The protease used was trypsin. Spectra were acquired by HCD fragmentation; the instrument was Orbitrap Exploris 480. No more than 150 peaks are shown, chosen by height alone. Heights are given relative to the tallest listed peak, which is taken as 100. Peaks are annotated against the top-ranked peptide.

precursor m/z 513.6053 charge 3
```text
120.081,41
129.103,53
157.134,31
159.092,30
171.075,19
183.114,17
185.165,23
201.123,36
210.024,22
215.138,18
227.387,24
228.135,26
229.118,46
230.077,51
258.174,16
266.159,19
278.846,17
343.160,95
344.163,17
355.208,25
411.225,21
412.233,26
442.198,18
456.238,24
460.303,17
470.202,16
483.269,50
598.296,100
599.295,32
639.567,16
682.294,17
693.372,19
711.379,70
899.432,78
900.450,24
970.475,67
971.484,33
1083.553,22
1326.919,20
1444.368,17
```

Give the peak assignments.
{"129.103": "y1-H2O", "201.123": "y2-NH3", "228.135": "b2", "229.118": "internal DI", "230.077": "internal ND", "343.160": "b3", "344.163": "b3 iso1", "355.208": "y3", "412.233": "y4", "456.238": "b4", "483.269": "y5", "598.296": "y6", "599.295": "y6 iso1", "693.372": "y7-H2O", "711.379": "y7", "899.432": "y9", "970.475": "y10", "971.484": "y10 iso1", "1083.553": "y11"}

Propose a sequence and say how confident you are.
INDILAGMLDAGHAK (99%)